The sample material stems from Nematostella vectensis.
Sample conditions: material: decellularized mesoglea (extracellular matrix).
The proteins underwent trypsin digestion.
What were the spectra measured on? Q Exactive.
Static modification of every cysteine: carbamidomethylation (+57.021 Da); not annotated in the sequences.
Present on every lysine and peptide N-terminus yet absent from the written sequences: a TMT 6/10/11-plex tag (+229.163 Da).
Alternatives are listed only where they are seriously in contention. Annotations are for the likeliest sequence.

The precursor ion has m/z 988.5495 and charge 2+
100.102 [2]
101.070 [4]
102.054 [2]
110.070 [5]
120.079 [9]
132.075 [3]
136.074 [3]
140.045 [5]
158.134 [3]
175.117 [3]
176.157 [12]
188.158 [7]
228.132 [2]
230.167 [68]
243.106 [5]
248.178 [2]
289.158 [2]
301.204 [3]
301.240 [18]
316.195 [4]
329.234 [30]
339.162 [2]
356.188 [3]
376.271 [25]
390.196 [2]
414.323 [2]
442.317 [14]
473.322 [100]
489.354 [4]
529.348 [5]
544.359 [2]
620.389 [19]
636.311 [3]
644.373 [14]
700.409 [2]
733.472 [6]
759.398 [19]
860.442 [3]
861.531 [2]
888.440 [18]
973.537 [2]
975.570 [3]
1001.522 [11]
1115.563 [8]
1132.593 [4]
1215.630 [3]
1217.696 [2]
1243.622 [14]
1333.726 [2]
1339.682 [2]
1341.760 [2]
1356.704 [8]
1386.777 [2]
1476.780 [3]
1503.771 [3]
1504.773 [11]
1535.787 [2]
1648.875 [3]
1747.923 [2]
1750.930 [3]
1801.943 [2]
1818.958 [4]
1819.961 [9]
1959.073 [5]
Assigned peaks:
Q immonium: 101.070
E immonium: 102.054
F immonium: 120.079
int LN: 228.132
intact tag: 230.167
int NQ: 243.106
a1: 301.240
b1: 329.234
int LNQ: 356.188
y1: 376.271
a2: 414.323
b2: 442.317
y2: 473.322
b3: 529.348
y3: 620.389
b4: 644.373
y4: 733.472
b5: 759.398
a6: 860.442
y5: 861.531
b6: 888.440
y6: 975.570
b7: 1001.522
b8: 1115.563
a9: 1215.630
y8: 1217.696
b9: 1243.622
b10-NH3: 1339.682
b10: 1356.704
b11: 1503.771
Call: VLSDDELNQLFPK
ID confidence: 0.99
Lower-ranked matches: none in contention
Modified residues: only the fixed ones | Calculated monoisotopic mass: 1975.1032 Da | Share of listed intensity explained: 77% | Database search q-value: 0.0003 | Residues whose order the peaks leave open: none